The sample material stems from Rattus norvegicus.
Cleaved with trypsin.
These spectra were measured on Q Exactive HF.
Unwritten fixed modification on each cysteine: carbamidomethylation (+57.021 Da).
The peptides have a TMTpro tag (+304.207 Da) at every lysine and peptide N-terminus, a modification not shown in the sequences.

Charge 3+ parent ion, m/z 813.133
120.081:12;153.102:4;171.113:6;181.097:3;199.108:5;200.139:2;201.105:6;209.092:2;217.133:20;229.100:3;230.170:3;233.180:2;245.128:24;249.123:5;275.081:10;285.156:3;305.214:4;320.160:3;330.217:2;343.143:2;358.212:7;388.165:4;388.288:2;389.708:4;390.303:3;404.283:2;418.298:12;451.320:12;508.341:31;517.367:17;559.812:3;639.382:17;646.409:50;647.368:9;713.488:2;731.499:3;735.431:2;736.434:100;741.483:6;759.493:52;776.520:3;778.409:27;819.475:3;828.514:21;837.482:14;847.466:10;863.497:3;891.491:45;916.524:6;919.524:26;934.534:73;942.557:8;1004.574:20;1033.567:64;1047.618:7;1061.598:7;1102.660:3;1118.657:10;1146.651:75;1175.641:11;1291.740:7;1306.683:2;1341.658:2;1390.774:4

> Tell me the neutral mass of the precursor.
2436.377 Da, the result of (m/z minus 1.00728) times 3.

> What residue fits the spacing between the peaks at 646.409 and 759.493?
Between the peaks lies a gap of 113.084, matching leucine or isoleucine (L/I), for which the residue mass is 113.084.

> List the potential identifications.
LVELCNLPFLPTPMGK
Confidence: secure

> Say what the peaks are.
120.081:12 imm F;153.102:4 unassigned;171.113:6 int(PT-CO);181.097:3 int(PT-H2O);199.108:5 int(PT);200.139:2 unassigned;201.105:6 int(PM-CO);209.092:2 unassigned;217.133:20 int(PF-CO);229.100:3 int(PM);230.170:3 unassigned;233.180:2 unassigned;245.128:24 int(PF);249.123:5 unassigned;275.081:10 int(CN);285.156:3 unassigned;305.214:4 tag ion;320.160:3 unassigned;330.217:2 unassigned;343.143:2 unassigned;358.212:7 int(LPF);388.165:4 int(LCN);388.288:2 unassigned;389.708:4 unassigned;390.303:3 a1;404.283:2 unassigned;418.298:12 b1;451.320:12 y1;508.341:31 y2;517.367:17 b2;559.812:3 unassigned;639.382:17 y3;646.409:50 b3;647.368:9 unassigned;713.488:2 unassigned;731.499:3 a4;735.431:2 unassigned;736.434:100 y4;741.483:6 b4-H2O;759.493:52 b4;776.520:3 unassigned;778.409:27 unassigned;819.475:3 y5-H2O;828.514:21 unassigned;837.482:14 y5;847.466:10 unassigned;863.497:3 unassigned;891.491:45 unassigned;916.524:6 y6-H2O;919.524:26 b5;934.534:73 y6;942.557:8 unassigned;1004.574:20 unassigned;1033.567:64 b6;1047.618:7 y7;1061.598:7 unassigned;1102.660:3 unassigned;1118.657:10 a7;1146.651:75 b7;1175.641:11 unassigned;1291.740:7 y9;1306.683:2 unassigned;1341.658:2 unassigned;1390.774:4 b9